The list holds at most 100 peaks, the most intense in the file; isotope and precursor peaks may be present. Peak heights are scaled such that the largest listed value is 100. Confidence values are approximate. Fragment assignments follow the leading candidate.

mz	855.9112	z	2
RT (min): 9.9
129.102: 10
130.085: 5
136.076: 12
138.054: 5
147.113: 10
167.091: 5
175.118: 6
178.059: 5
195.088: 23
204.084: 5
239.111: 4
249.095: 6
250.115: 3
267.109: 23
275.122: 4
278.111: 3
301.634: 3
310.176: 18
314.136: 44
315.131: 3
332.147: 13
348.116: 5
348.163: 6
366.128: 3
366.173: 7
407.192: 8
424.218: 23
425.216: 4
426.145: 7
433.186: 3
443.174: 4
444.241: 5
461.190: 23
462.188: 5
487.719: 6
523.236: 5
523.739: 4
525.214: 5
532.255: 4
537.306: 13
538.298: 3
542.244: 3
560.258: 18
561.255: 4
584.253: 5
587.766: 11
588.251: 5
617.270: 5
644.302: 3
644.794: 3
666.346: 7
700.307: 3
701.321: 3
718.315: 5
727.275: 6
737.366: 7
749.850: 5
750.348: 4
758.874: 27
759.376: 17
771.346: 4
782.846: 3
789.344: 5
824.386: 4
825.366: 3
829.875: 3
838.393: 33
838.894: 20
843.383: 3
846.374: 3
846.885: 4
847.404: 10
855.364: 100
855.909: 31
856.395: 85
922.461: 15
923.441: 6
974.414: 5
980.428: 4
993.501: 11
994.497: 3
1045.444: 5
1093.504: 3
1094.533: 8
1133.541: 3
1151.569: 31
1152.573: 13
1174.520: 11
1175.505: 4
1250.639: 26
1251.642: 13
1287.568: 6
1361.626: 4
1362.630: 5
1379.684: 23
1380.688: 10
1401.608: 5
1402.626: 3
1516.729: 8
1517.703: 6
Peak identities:
147.113  y1 +K
310.176  y2 +Y
424.218  y3 +N
537.306  y4 +I
666.346  y5 +E
922.461  y8 +GQA
993.501  y9 +A
1094.533  y10 +T
1151.569  y11 +G
1250.639  y12 +V
1379.684  y13 +E
1516.729  y14 +H
758.874  y14++
195.088  b2 +GH
332.147  b3 +H
461.190  b4 +E
560.258  b5 +V
617.270  b6 +G
718.315  b7 +T
846.374  b9 +AG
487.719  b10++ +Q
523.236  b11++ +A
1174.520  b12 +E
587.766  b12++
644.302  b13++ +I
701.321  b14++ +N
129.102  y1-H2O
130.085  y1-NH3
407.192  y3-NH3
314.136  b3-H2O
443.174  b4-H2O
542.244  b5-H2O
700.307  b7-H2O
771.346  b8-H2O
167.091  a2
847.404  parent-NH3++
855.909  parent++
267.109  internal HE
136.076  immonium Y
523.739  b11++ isotope
759.376  y14++ isotope
994.497  y9 isotope
1152.573  y11 isotope
1251.642  y12 isotope
1380.688  y13 isotope
Possible peptides: {"GHHEVGTAGQAEINYK": "very high"}
Mods: none
Elemental formula: C73H111N23O25
Calculated mass: 1709.8121 Da
Matched intensity: 55%

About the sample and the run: Cleavage enzyme: trypsin. Acquisition details: instrument Q Exactive HF, fragmentation HCD.